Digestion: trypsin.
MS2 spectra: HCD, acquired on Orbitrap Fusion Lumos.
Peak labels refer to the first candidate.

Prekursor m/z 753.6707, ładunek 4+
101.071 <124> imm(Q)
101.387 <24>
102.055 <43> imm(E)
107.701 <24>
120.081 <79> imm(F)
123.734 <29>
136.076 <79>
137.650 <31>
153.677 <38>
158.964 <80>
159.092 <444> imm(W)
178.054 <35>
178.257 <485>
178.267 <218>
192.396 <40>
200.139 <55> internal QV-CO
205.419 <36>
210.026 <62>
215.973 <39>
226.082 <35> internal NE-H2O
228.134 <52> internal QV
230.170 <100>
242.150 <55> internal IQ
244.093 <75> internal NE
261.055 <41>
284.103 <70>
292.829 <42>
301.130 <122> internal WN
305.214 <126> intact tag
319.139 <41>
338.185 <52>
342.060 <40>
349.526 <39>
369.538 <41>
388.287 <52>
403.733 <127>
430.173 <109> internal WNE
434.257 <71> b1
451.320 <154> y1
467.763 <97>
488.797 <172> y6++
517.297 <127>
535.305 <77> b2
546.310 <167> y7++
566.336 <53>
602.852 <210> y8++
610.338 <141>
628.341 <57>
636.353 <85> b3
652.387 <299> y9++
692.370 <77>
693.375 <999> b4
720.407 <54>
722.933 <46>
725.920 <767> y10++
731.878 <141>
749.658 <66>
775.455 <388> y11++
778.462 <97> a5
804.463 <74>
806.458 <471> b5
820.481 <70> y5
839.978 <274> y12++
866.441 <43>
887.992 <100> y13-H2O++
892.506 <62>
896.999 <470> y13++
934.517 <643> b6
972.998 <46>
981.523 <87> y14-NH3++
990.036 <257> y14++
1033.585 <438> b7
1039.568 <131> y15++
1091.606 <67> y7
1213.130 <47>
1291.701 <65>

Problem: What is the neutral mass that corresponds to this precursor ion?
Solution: Applying (m/z − 1.00728) × 4 yields 3010.654 Da.

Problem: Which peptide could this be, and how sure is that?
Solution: (tmtpro)-ETTGIQVWNEVFVIDRPNGTK(tmtpro)
Probability correct: 99%